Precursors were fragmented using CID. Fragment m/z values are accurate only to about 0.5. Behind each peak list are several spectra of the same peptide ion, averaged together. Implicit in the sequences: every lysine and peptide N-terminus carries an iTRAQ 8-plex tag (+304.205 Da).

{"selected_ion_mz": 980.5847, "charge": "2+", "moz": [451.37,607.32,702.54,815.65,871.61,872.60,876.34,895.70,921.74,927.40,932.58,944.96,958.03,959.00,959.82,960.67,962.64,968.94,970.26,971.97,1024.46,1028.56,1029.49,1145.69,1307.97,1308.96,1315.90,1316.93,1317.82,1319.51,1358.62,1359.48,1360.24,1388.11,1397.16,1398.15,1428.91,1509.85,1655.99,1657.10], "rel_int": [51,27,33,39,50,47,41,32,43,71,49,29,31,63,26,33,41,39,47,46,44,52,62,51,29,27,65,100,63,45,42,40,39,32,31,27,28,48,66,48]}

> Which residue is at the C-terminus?
Lysine, i.e. K.

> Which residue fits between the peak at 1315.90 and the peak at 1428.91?
The spacing of 113.01 matches leucine or isoleucine (L/I), whose residue mass is 113.08.

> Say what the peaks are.
451.37 y1; 607.32 y3; 932.58 y6; 1145.69 y9; 1315.90 y11; 1428.91 y12; 702.54 b5; 815.65 b6; 1028.56 b9; 1509.85 b14; 971.97 precursor-H2O(2+)

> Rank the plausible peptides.
- GGILGLGGVGHMGVK	99%

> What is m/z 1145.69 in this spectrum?
The ion at m/z 1145.69 is y9, corresponding to the last 9 residues (GGVGHMGVK), charge 1+.

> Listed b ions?
b5, b6, b9 and b14.